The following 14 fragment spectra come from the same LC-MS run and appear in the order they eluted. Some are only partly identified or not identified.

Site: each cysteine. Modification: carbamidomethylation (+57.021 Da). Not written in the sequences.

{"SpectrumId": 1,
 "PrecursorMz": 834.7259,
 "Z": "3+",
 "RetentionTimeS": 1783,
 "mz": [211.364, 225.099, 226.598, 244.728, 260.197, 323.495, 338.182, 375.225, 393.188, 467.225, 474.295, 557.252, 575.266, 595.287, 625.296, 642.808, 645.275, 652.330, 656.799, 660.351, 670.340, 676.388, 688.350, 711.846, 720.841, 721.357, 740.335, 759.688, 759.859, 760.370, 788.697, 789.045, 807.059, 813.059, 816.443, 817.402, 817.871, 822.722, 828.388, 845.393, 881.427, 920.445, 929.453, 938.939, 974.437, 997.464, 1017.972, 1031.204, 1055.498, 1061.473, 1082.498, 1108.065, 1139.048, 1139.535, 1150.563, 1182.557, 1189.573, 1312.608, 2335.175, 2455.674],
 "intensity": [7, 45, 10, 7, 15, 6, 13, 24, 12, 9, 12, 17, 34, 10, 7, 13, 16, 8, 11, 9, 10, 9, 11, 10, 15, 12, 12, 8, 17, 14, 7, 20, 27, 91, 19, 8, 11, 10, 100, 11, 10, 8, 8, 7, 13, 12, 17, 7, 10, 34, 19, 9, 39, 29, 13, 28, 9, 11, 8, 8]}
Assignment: HSIESADKDESIKSETVHDM(+15.99)AR isolated at M+1 (very high)
PTMs: oxidation on M20 | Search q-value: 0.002
Peak assignments:
225.099,b2+
338.182,b3+
393.188,y3+
467.225,b4+
595.287,y10++
625.296,b6+
645.275,y5+
656.799,b12++
711.846,b13-H2O++
720.841,b13++
740.335,b7+
759.859,y13++
813.059,precursor-CH4SO+++
828.388,precursor-H2O+++
845.393,y7+
881.427,y15++
920.445,b17-NH3++
938.939,y16++
974.437,y8+
997.464,b18++
1017.972,y18++
1061.473,y9+
1082.498,y19++
1139.048,y20++
1150.563,y21-CH4SO++
1182.557,y21++
1189.573,y10+
1312.608,b12+

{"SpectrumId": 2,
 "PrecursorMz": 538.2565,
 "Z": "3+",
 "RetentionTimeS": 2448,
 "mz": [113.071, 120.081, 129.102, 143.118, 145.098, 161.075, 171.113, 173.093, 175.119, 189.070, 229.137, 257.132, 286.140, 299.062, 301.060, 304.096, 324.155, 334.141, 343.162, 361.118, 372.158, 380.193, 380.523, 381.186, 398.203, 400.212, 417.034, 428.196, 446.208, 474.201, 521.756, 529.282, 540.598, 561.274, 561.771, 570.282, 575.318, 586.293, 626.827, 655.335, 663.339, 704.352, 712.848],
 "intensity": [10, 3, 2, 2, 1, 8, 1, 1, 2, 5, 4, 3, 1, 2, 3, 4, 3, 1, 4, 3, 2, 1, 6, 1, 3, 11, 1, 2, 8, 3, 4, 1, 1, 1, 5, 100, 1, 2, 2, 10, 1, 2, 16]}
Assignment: GMDGLPGADGRP(+15.99)GAP(+15.99)GR (moderate)
Peak assignments:
143.118,internal GL-CO
161.075,a2+
171.113,internal GL
175.119,y1+
189.070,b2+
286.140,internal DGL
304.096,b3+
361.118,b4+
400.212,y8++
446.208,a5+
474.201,b5+
521.756,y11++
561.274,y12-H2O++
561.771,y12-NH3++
570.282,y12++
586.293,y6+
626.827,y13++
655.335,y14++
712.848,y15++

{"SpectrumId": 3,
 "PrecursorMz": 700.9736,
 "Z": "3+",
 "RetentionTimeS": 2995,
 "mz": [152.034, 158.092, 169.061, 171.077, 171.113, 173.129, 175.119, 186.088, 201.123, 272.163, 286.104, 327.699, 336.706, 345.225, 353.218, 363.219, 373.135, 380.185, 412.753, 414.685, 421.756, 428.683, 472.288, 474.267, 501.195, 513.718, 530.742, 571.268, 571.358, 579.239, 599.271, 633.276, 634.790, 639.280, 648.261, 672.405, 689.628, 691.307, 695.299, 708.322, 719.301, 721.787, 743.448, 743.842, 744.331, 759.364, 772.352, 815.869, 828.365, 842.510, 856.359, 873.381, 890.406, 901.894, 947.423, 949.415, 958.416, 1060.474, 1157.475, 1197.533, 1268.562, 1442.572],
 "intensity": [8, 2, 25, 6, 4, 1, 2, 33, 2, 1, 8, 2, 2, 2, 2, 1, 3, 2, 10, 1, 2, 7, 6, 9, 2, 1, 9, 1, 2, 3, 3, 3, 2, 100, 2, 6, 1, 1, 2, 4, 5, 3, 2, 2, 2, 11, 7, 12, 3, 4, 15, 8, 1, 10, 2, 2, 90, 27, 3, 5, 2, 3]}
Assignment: GQP(+15.99)GDSGAFAHP(+15.99)GMP(+15.99)GDEGLR (moderate)
Peak assignments:
158.092,a2+
169.061,b2-NH3+
171.077,internal P(+15.99)G
171.113,internal GL
175.119,y1+
186.088,b2+
286.104,internal P(+15.99)GD
345.225,y3+
373.135,internal P(+15.99)GDS
380.185,y7++
474.267,y4+
501.195,internal P(+15.99)GDSGA
530.742,y10++
599.271,y11++
634.790,y12++
639.280,y19+++
695.299,precursor-NH3+++
708.322,y13++
719.301,b15-H2O++
743.842,y14++
759.364,y7+
772.352,y15++
815.869,y16++
873.381,y17++
890.406,y8+
901.894,y18++
947.423,y9+
949.415,y19-H2O++
958.416,y19++
1060.474,y10+
1197.533,y11+
1268.562,y12+

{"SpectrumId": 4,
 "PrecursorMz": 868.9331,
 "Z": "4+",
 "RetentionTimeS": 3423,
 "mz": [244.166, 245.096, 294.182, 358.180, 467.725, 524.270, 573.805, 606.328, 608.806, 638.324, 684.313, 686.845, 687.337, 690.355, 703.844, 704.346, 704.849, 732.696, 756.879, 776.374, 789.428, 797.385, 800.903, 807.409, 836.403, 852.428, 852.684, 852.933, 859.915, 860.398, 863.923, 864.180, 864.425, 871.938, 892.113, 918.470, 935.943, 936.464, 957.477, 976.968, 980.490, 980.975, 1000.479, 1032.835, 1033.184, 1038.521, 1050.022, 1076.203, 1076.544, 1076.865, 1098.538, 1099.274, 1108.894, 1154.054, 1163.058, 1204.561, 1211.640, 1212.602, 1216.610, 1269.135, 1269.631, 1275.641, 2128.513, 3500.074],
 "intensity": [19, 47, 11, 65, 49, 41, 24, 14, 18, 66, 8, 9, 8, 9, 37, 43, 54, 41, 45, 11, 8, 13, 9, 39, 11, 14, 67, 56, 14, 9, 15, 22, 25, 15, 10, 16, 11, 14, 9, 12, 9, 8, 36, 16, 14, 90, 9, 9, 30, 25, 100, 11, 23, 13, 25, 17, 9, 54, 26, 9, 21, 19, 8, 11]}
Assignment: M(+15.99)PLPDQVHIVEPVEEQTPAQPHSEHKQEPK isolated at M+2 (low) / MP(+15.99)LPDQVHIVEPVEEQTPAQPHSEHKQEPK isolated at M+2 (very low)
The site of the modification is ambiguous.
Protein's organism: Pristionchus pacificus
Peak assignments under the best match:
244.166,y2+
245.096,b2+
294.182,b3-CH4SO+
358.180,b3+
467.725,b8++
524.270,b9++
573.805,b10++
608.806,y10++
638.324,b11++
686.845,b12++
690.355,internal PDQVHI
732.696,y19+++
756.879,y13++
797.385,b7+
800.903,b14++
807.409,y14++
852.428,precursor-CH4SO++++
852.684,precursor-CH4SO++++ 13C
852.933,precursor-CH4SO++++ 13C2
863.923,precursor-H2O++++
864.180,precursor-NH3++++
864.425,precursor-NH3++++ 13C
892.113,y23+++
935.943,y16++
1000.479,y17++
1038.521,y27+++
1050.022,y18++
1076.203,y28+++
1076.544,y28+++ 13C
1098.538,y19++
1154.054,y20-H2O++
1163.058,y20++
1211.640,b11-CH4SO+
1212.602,y21++
1216.610,y10+
1269.135,y22++
1269.631,y22++ 13C
1275.641,b11+

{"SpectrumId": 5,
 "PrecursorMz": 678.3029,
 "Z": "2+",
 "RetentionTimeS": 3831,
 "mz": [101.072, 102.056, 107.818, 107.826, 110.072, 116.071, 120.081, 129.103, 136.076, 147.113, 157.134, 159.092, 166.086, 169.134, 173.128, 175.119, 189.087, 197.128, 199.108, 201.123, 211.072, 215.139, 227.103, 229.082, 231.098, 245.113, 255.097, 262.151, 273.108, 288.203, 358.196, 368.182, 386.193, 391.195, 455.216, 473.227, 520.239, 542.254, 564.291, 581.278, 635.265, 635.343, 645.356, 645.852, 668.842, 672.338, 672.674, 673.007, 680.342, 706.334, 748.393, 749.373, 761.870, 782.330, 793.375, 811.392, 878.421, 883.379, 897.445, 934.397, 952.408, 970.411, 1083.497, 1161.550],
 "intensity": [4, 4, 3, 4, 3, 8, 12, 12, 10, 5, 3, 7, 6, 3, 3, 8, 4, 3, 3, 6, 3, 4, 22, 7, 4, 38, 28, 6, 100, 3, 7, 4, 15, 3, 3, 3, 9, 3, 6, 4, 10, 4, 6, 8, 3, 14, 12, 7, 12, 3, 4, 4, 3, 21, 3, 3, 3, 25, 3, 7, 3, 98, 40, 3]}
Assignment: (+42.01)-TEISTFDEESR (low)
Peak assignments:
102.056,immonium E
116.071,a1+
120.081,immonium F
173.128,internal IS-CO
175.119,y1+
189.087,internal ST
201.123,internal IS
245.113,a2+
255.097,b2-H2O+
262.151,y2+
273.108,b2+
358.196,a3+
368.182,b3-H2O+
386.193,b3+
391.195,y3+
455.216,b4-H2O+
473.227,b4+
520.239,y4+
542.254,y9++
635.265,y5+
782.330,y6+
883.379,y7+
952.408,y8-H2O+
970.411,y8+
1083.497,y9+

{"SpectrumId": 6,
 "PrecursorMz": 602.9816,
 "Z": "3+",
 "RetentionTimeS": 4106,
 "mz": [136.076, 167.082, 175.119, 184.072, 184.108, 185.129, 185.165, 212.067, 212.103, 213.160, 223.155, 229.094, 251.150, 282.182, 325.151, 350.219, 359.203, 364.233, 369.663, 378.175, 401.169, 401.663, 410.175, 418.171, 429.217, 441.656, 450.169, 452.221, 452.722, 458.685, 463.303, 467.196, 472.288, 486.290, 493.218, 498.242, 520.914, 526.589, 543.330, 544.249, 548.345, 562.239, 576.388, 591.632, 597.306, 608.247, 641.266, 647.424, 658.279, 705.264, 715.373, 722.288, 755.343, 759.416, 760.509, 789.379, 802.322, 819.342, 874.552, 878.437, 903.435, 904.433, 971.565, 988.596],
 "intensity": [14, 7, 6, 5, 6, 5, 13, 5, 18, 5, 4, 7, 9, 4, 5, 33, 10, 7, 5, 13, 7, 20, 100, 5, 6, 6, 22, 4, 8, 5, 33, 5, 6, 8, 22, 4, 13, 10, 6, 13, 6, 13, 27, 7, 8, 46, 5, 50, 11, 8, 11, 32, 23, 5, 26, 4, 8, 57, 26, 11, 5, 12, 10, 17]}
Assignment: VIHLIALNNPNN(+0.98)GNM(+15.99)R (very high)
PTMs: deamidation on N12 and oxidation on M15 | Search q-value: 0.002 | Protein's organism: Pristionchus pacificus
Peak assignments:
175.119,y1+
184.108,internal NP-CO
185.129,internal IA
185.165,a2+
212.103,internal NP
213.160,b2+
223.155,internal IH-CO
229.094,internal NN
251.150,internal IH
350.219,b3+
364.233,internal IHL
378.175,y7-CH4SO++
401.663,y7-NH3++
410.175,y7++
458.685,y8-NH3++
463.303,b4+
467.196,y8++
486.290,b9-NH3++
493.218,y4+
543.330,b10++
544.249,y5-CH4SO+
576.388,b5+
597.306,precursor-NH3+++
608.247,y5+
647.424,b6+
705.264,y6-NH3+
722.288,y6+
755.343,y7-CH4SO+
760.509,b7+
789.379,y14-NH3++
802.322,y7-NH3+
819.342,y7+
874.552,b8+
971.565,b9-NH3+
988.596,b9+

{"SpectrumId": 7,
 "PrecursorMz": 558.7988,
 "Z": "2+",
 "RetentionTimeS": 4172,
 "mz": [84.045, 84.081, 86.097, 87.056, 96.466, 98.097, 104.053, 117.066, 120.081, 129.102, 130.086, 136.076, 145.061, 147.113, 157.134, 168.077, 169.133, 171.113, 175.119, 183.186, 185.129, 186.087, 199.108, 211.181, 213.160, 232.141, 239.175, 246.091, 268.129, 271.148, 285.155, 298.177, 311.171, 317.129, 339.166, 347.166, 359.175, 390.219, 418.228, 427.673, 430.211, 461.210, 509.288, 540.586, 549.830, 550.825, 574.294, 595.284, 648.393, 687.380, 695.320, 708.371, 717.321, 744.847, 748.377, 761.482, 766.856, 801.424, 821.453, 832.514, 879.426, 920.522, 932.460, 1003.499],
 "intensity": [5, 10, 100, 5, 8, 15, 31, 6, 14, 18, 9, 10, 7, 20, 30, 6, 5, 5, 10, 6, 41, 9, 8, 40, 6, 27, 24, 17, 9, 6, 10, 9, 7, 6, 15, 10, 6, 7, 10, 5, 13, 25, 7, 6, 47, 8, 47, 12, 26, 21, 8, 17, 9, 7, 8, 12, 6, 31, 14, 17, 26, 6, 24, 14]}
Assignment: IAMNILNN(+0.98)GR (high)
PTMs: deamidation on N8 | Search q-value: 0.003 | Protein's organism: Pristionchus pacificus
Peak assignments:
86.097,immonium L/I
87.056,immonium N
104.053,immonium M
157.134,a2+
175.119,y1+
185.129,b2+
232.141,y2+
246.091,internal MN
317.129,internal AMN
347.166,y3+
359.175,internal MNI
430.211,b4+
461.210,y4+
574.294,y5+
687.380,y6+
801.424,y7+
932.460,y8+
1003.499,y9+

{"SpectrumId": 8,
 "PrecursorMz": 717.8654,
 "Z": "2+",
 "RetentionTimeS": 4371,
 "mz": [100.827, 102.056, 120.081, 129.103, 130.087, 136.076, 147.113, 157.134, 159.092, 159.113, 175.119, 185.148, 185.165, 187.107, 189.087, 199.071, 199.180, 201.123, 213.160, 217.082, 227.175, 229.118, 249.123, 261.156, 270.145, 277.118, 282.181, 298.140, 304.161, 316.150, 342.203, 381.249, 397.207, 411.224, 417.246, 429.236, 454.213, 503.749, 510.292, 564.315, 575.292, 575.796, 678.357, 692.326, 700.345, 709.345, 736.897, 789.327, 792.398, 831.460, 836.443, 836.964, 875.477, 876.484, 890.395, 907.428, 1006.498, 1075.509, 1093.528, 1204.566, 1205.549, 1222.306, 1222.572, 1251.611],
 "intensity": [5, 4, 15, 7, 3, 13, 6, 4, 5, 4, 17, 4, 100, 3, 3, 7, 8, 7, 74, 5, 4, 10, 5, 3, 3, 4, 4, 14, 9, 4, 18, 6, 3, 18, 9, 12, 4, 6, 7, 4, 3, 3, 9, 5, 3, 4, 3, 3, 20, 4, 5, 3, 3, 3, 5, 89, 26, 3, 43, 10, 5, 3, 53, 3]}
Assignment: LVESVN(+0.98)NNFLER (very high)
PTMs: deamidation on N6 | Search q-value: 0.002 | Protein's organism: Pristionchus pacificus
Peak assignments:
102.056,immonium E
120.081,immonium F
159.113,internal SV-CO
175.119,y1+
185.165,a2+
187.107,internal SV
189.087,internal ES-CO
199.071,internal ES-H2O
201.123,internal VE-CO
213.160,b2+
217.082,internal ES
229.118,internal VE
298.140,internal VES-H2O
304.161,y2+
316.150,internal VES
342.203,b3+
411.224,b4-H2O+
417.246,y3+
429.236,b4+
454.213,y7++
503.749,y8++
510.292,b5-H2O+
564.315,y4+
678.357,y5+
709.345,precursor-NH3++
792.398,y6+
890.395,y7-NH3+
907.428,y7+
1006.498,y8+
1075.509,y9-H2O+
1093.528,y9+
1204.566,y10-H2O+
1205.549,y10-NH3+
1222.572,y10+

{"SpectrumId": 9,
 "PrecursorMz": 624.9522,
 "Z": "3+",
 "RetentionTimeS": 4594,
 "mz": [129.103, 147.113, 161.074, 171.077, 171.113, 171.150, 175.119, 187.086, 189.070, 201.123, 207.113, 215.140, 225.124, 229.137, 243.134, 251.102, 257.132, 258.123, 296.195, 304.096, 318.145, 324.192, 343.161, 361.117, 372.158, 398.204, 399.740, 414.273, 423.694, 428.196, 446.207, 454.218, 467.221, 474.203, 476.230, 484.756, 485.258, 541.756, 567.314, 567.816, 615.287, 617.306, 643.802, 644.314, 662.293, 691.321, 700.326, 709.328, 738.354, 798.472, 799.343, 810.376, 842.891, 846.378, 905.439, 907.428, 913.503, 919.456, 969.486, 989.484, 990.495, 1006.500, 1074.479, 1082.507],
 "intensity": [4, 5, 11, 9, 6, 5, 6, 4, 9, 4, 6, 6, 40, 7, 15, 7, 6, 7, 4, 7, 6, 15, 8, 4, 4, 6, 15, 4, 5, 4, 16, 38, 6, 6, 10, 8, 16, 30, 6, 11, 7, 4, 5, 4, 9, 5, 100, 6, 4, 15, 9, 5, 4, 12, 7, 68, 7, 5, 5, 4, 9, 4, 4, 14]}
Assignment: GMDGLP(+15.99)GFP(+15.99)GLHGEP(+15.99)GMR (moderate) / GMDGLP(+15.99)GFP(+15.99)GLHGEPGM(+15.99)R (very low)
The site of the modification is ambiguous.
Peak assignments under the best match:
161.074,a2+
175.119,y1+
189.070,b2+
304.096,b3+
318.145,internal P(+15.99)GF
361.117,b4+
446.207,a5+
474.203,b5+
476.230,y4+
541.756,y10++
615.287,y11++
643.802,y12++
662.293,y6+
691.321,y13-H2O++
700.326,y13++
842.891,y16++
1082.507,y10+

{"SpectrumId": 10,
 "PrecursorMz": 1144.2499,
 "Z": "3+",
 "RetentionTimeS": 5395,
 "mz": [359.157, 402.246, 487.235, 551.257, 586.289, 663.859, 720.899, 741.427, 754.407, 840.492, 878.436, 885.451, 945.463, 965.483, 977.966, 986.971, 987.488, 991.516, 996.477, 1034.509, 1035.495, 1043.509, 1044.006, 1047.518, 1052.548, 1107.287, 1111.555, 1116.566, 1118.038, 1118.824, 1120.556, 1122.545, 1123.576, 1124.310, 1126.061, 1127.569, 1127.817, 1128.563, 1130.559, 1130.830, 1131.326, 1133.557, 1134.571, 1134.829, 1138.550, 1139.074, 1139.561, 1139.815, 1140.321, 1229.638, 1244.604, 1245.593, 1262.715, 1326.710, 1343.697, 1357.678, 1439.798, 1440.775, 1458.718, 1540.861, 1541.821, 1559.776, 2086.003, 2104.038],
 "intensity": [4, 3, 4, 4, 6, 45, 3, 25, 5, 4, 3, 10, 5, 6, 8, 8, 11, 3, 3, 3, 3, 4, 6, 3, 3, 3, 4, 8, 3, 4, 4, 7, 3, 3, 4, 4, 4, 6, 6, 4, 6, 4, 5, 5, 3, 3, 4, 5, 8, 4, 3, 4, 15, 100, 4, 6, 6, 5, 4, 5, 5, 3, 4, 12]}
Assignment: ADATKPGIMPFDITTGDGTTIPLEM(+15.99)VPLEQVR isolated at M+1 (high)
PTMs: oxidation on M25 | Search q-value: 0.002 | Protein's organism: Pristionchus pacificus
Peak assignments:
359.157,b4+
402.246,y3+
586.289,internal PLEM(+15.99)V
663.859,y11++
741.427,y6+
754.407,b8+
840.492,y7+
885.451,b9+
945.463,b19++
965.483,b10-NH3+
986.971,b20-H2O++
1043.509,b21-H2O++
1044.006,b21-NH3++
1111.555,b11-H2O+
1116.566,y9+
1229.638,y10+
1244.604,b12+
1262.715,y11-CH4SO+
1326.710,y11+
1357.678,b13+
1439.798,y12+
1458.718,b14+
1540.861,y13+
1559.776,b15+
2086.003,b21-H2O+
2104.038,b21+

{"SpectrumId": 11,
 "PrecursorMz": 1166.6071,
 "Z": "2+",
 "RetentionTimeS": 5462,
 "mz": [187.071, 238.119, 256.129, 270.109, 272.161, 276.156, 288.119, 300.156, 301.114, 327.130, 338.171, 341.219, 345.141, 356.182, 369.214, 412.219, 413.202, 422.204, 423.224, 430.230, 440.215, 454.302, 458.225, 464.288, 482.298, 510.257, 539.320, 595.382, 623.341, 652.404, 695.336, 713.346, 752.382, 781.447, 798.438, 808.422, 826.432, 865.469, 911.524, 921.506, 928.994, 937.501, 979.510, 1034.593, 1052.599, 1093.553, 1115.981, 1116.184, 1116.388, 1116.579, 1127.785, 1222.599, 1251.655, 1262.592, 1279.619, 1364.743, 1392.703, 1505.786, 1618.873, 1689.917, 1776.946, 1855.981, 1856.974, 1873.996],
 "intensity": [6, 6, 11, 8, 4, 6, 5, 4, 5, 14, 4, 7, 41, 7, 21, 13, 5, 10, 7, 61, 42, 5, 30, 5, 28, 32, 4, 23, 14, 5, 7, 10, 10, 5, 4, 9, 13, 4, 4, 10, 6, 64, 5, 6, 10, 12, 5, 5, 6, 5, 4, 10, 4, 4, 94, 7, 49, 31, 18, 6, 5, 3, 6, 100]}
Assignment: GTEGIPSALLIGENNLEISFEK isolated at M+1 (very high)
PTMs: none | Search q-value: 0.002
Peak assignments:
187.071,internal EG
238.119,internal PSA-H2O
256.129,internal PSA
270.109,b3-H2O+
272.161,internal SAL
276.156,y2+
288.119,b3+
300.156,internal EGI
301.114,internal GEN
327.130,b4-H2O+
345.141,b4+
369.214,internal IPSA
423.224,y3+
430.230,a5+
440.215,b5-H2O+
458.225,b5+
482.298,internal PSALL
510.257,y4+
595.382,internal PSALLI
623.341,y5+
695.336,b8-H2O+
713.346,b8+
752.382,y6+
798.438,a9+
808.422,b9-H2O+
826.432,b9+
865.469,y7+
921.506,b10-H2O+
928.994,y17-NH3++
937.501,y17++
979.510,y8+
1034.593,b11-H2O+
1052.599,b11+
1093.553,y9+
1222.599,y10+
1262.592,y11-NH3+
1279.619,y11+
1392.703,y12+
1505.786,y13+
1618.873,y14+
1689.917,y15+
1776.946,y16+
1855.981,y17-H2O+
1856.974,y17-NH3+
1873.996,y17+

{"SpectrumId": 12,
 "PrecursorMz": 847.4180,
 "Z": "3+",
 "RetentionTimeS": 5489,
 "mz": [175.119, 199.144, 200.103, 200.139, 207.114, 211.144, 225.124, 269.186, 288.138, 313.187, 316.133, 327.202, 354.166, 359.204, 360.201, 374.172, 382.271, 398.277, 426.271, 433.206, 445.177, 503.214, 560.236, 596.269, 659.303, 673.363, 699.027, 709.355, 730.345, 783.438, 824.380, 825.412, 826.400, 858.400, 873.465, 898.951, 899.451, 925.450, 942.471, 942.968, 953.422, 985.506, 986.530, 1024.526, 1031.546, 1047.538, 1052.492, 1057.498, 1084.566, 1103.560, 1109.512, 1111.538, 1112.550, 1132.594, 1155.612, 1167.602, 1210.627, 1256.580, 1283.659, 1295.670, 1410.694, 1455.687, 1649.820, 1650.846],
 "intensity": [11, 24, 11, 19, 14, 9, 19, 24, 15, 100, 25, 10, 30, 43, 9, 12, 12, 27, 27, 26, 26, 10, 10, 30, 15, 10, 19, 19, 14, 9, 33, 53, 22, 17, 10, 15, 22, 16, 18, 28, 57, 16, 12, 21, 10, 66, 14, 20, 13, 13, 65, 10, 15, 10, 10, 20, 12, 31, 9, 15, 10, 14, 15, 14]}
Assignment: VVNIPFEEGVAQFGVEDLYREE isolated at M+1 (very high)
PTMs: none | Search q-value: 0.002 | Protein's organism: Pristionchus pacificus
Peak assignments:
199.144,b2+
313.187,b3+
327.202,internal VNI
374.172,internal PFE
398.277,a4+
426.271,b4+
433.206,y3+
503.214,internal PFEE
560.236,internal PFEEG
596.269,y4+
659.303,internal PFEEGV
709.355,y5+
824.380,y6+
953.422,y7+
985.506,b9+
1052.492,y8+
1057.498,y18++
1084.566,b10+
1109.512,y9+
1155.612,b11+
1256.580,y10+
1283.659,b12+
1455.687,y12+

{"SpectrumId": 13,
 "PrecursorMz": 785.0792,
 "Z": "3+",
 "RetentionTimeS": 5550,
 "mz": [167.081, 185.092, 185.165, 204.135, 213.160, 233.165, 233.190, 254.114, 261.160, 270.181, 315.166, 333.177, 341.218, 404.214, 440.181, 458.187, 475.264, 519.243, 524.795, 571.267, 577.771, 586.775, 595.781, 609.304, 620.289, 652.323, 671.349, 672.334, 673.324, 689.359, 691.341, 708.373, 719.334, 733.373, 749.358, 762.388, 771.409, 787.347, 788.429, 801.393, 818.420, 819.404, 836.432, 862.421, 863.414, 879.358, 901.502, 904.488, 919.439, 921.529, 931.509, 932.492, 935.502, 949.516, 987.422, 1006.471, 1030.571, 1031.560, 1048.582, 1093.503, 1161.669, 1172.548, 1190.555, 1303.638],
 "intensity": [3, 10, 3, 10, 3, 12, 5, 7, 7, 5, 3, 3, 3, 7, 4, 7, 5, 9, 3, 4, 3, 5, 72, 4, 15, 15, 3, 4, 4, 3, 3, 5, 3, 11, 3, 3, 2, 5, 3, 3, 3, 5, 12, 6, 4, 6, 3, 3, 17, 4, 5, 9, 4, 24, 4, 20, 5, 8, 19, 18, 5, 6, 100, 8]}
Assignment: FLSNFVAGLVLPSSGEITDAEGK isolated at M+2 (very high)
PTMs: none | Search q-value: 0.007 | Protein's organism: Pristionchus pacificus
Peak assignments:
167.081,internal PS-H2O
185.092,internal PS
185.165,internal LV-CO
204.135,y2+
213.160,internal LV
233.165,a2+
261.160,b2+
270.181,internal GLV
315.166,y3-H2O+
333.177,y3+
341.218,internal VAGL
404.214,y4+
458.187,internal PSSGE
519.243,y5+
586.775,y12-H2O++
595.781,y12++
609.304,b5+
620.289,y6+
652.323,y13++
691.341,b6-NH3+
708.373,b6+
733.373,y7+
762.388,b7-NH3+
818.420,b8-H2O+
819.404,b8-NH3+
836.432,b8+
862.421,y8+
919.439,y9+
931.509,b9-H2O+
932.492,b9-NH3+
949.516,b9+
1006.471,y10+
1030.571,b10-H2O+
1031.560,b10-NH3+
1048.582,b10+
1093.503,y11+
1161.669,b11+
1172.548,y12-H2O+
1190.555,y12+
1303.638,y13+

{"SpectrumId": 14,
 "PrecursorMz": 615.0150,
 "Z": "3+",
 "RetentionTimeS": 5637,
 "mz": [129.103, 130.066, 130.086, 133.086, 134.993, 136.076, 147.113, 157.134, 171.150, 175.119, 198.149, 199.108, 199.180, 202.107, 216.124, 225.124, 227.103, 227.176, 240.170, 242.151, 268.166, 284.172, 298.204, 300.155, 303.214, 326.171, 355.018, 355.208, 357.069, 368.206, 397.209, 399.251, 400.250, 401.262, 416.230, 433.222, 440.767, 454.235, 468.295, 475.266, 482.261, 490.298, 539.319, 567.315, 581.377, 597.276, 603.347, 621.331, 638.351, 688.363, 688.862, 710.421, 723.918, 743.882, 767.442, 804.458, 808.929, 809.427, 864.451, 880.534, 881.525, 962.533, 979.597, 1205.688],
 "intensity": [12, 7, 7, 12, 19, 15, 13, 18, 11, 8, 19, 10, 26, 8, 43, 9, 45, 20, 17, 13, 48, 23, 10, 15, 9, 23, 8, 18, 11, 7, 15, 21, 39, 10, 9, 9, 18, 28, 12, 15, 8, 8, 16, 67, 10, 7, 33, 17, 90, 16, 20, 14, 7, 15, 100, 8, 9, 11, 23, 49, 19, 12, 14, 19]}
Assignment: (+26.02)-IQEGLAPEVLGEILAHK (high)
PTMs: an acetaldehyde adduct on the N-terminus | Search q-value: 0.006 | Protein's organism: Pristionchus pacificus
Peak assignments:
129.103,y1-H2O+
130.086,y1-NH3+
147.113,y1+
199.108,internal PE-CO
199.180,internal IL-CO
227.103,internal PE
227.176,internal IL
240.170,a2+
242.151,internal GLA
268.166,b2+
284.172,y2+
300.155,internal EGL
326.171,internal PEV
355.208,y3+
397.209,b3+
440.767,y8++
454.235,b4+
468.295,y4+
490.298,y9++
539.319,a5+
567.315,b5+
581.377,y5+
603.347,y11++
621.331,b6-NH3+
638.351,b6+
710.421,y6+
723.918,y14++
767.442,y7+
864.451,b8+
880.534,y8+
979.597,y9+
1205.688,y11+

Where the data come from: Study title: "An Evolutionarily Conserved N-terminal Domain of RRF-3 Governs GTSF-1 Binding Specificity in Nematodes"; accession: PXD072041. Organisms in this study: Caenorhabditis briggsae and Pristionchus pacificus. Recorded for this sample: material: whole animals (gravid adults); genotype: wild type; treatment: IgG control (rabbit IgG); time: adult; extract: immunoprecipitation. The enzyme used for digestion was trypsin. Measured on Q Exactive Plus (HCD).